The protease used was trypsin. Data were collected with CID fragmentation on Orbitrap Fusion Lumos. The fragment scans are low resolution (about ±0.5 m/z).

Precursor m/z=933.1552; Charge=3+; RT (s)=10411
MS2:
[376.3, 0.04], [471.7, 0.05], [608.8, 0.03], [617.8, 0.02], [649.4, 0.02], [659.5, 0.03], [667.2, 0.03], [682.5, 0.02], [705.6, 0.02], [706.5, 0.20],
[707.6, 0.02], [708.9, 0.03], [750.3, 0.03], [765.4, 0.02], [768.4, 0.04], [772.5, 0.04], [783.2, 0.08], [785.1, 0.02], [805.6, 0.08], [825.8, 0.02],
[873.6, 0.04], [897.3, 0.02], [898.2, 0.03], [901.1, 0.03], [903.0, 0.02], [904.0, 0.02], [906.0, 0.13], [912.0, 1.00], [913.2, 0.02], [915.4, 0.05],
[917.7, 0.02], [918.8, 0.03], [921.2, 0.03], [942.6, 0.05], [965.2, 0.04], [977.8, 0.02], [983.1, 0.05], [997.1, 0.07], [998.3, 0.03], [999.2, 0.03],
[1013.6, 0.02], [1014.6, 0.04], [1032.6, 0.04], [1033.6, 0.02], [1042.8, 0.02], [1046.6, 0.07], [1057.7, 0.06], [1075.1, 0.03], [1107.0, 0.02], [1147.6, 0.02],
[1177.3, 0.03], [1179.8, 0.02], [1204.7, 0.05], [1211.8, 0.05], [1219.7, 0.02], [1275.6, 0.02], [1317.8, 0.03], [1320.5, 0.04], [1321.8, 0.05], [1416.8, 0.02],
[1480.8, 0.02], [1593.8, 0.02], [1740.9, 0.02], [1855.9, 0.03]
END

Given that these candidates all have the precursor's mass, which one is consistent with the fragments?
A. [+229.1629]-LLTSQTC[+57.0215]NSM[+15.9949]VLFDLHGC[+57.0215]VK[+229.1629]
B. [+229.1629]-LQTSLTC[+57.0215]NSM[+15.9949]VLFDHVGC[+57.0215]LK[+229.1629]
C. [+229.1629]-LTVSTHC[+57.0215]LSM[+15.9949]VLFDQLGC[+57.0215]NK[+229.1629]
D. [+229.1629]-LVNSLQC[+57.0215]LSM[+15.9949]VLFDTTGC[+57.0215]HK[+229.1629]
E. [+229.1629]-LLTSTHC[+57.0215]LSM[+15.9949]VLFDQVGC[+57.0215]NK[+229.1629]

Best fit: B

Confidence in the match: almost certain
Peak labels:
| m/z | ion |
|---|---|
| 376.3 | y1 |
| 649.4 | y3 |
| 706.5 | y4 |
| 805.6 | y5 |
| 942.6 | y6 |
| 1057.7 | y7 |
| 1204.7 | y8 |
| 1317.8 | y9 |
| 1416.8 | y10 |
| 708.9 | y10++ |
| 659.5 | b4 |
| 772.5 | b5 |
| 873.6 | b6 |
| 1147.6 | b8 |
| 1480.8 | b11 |
| 1593.8 | b12 |
| 1740.9 | b13 |
| 1855.9 | b14 |
| 997.1 | b15++ |
| 1046.6 | b16++ |
| 1075.1 | b17++ |
| 1211.8 | b19++ |
| 682.5 | b10-H2O++ |
| 707.6 | y4 13C |